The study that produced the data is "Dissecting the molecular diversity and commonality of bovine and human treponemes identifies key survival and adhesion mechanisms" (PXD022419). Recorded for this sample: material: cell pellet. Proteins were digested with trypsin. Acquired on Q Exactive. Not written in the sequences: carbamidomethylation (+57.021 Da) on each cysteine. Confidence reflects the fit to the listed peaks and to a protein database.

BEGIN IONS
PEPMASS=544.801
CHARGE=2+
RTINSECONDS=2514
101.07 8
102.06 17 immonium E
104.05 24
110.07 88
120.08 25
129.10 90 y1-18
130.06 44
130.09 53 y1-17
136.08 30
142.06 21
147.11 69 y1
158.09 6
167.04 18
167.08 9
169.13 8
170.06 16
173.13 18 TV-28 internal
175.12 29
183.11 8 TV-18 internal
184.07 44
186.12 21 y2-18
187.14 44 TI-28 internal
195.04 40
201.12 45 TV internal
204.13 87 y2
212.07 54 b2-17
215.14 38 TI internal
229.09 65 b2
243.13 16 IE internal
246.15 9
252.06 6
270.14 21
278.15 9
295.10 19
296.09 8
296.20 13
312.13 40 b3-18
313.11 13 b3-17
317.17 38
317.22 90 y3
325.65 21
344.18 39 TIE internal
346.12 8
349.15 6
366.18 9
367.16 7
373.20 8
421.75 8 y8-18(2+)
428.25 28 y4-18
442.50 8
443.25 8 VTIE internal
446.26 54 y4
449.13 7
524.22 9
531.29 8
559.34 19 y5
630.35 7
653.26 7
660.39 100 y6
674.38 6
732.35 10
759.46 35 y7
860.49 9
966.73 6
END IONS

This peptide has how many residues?
It has 10 residues.

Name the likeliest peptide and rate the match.
NNTVTIELGK [high]

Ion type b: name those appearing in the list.
b2.

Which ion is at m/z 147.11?
m/z 147.11: y1, the last residue (K), charge 1+.